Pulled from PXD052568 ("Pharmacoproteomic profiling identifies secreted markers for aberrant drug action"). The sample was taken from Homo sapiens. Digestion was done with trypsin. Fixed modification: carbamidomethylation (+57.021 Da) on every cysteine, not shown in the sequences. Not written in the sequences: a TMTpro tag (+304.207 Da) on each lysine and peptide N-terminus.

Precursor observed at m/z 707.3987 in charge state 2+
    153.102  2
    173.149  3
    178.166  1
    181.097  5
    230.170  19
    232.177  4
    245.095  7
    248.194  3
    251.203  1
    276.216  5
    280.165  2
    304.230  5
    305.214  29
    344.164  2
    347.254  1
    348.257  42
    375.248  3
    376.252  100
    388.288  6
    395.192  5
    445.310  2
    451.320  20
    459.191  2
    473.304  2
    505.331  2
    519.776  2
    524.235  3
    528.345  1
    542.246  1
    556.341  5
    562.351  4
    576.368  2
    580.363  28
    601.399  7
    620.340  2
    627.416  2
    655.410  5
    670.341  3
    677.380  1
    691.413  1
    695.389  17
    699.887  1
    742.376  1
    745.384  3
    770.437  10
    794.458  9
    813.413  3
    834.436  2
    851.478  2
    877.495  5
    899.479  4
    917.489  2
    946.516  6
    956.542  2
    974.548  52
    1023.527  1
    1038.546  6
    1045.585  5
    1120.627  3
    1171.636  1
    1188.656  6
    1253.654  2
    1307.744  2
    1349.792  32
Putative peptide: APM(ox)VDEK
Assignment confidence: 0.99
Alternative assignments: none close
Calculated monoisotopic mass: 1412.7830 Da | Error: -0.1 ppm | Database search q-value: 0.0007 | From protein: Metal cation symporter ZIP14 (SLC39A14, Q15043) | Position in protein: 298-304 | Organism: Homo sapiens
Marked peaks: 245.10 [int(PM(ox))]; 305.21 [tag ion]; 344.16 [int(PM(ox)V)]; 348.26 [a1]; 376.25 [b1]; 445.31 [a2]; 451.32 [y1]; 459.19 [int(PM(ox)VD)]; 473.30 [b2]; 519.78 [y6^2+]; 556.34 [b3-CH4SO]; 562.35 [y2-H2O]; 580.36 [y2]; 620.34 [b3]; 655.41 [b4-CH4SO]; 677.38 [y3-H2O]; 695.39 [y3]; 770.44 [b5-CH4SO]; 794.46 [y4]; 834.44 [b5]; 877.50 [y5-CH4SO]; 899.48 [b6-CH4SO]; 974.55 [y6-CH4SO]; 1038.55 [y6]